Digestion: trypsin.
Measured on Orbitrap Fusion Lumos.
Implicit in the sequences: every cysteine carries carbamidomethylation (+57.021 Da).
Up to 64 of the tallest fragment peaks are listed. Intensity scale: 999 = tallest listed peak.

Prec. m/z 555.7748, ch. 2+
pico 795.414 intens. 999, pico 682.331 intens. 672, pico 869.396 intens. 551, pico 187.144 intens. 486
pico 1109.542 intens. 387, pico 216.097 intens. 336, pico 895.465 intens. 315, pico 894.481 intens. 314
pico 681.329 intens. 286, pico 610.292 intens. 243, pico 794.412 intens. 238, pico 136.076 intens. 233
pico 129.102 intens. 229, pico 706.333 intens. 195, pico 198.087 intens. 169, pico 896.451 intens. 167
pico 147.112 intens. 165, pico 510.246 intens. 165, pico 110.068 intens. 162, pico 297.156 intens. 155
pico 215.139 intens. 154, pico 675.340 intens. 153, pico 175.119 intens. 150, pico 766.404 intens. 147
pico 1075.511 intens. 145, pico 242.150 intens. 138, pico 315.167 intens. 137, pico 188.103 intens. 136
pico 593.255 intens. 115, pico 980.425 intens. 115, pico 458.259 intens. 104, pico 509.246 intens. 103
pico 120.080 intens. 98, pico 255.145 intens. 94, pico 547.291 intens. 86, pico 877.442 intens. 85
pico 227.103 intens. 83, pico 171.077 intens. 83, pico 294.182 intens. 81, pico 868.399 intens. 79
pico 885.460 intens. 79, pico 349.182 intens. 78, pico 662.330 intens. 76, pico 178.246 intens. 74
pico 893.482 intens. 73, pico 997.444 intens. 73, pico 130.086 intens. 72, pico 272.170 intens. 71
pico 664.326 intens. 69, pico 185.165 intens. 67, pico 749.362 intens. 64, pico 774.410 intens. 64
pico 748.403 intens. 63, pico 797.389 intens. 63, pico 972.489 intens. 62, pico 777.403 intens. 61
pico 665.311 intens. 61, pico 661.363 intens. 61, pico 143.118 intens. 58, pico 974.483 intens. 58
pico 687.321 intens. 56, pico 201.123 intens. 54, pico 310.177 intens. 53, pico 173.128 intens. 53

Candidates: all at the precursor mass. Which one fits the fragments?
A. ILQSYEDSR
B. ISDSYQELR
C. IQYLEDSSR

It is C, IQYLEDSSR. Matched b and y fragment ions: 2 for A, 4 for B and 6 for C.

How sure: confident, 99%
Fragment matches:
y1+ +R: 175.119
y3+ +SS: 349.182
y5+ +ED: 593.255
y6+ +L: 706.333
y7+ +Y: 869.396
b2+ +IQ: 242.150
y8-NH3+: 980.425
imm. Y: 136.076
Probably co-isolated: NTVLATGGYGR (2+), giving b2+ 216.097, b3+ 315.167, y5+ 509.246, y6+ 610.292, y7+ 681.329, y8+ 794.412, b9+ 877.442, y9+ 893.482